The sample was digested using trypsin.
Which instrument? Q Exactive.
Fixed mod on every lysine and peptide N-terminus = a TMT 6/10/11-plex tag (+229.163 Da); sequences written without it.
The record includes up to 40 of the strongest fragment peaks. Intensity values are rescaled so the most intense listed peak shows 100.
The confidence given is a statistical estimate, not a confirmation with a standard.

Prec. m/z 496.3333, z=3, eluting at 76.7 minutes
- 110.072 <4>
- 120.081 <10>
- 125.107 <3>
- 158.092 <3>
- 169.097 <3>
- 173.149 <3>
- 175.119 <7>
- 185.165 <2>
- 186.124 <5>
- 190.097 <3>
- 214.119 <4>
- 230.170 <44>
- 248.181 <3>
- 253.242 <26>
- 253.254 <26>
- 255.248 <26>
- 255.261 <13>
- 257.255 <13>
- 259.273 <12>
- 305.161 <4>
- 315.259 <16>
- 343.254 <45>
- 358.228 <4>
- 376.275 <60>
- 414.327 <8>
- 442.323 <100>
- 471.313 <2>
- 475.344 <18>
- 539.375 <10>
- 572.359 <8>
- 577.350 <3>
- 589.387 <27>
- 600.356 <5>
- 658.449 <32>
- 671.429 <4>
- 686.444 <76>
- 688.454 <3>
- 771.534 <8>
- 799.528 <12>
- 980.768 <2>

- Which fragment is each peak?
  120.081 is imm. F, 186.124 is VN-28 internal, 214.119 is VN internal, 230.170 is intact tag, 315.259 is a1, 343.254 is b1, 376.275 is y1, 414.327 is a2, 442.323 is b2, 475.344 is y2, 539.375 is b3, 572.359 is y3-17, 589.387 is y3, 658.449 is a4, 671.429 is y4-17, 686.444 is b4, 688.454 is y4, 771.534 is a5, 799.528 is b5

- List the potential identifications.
  LVPFIVNVK
Assignment confidence: almost certain
Not ruled out: -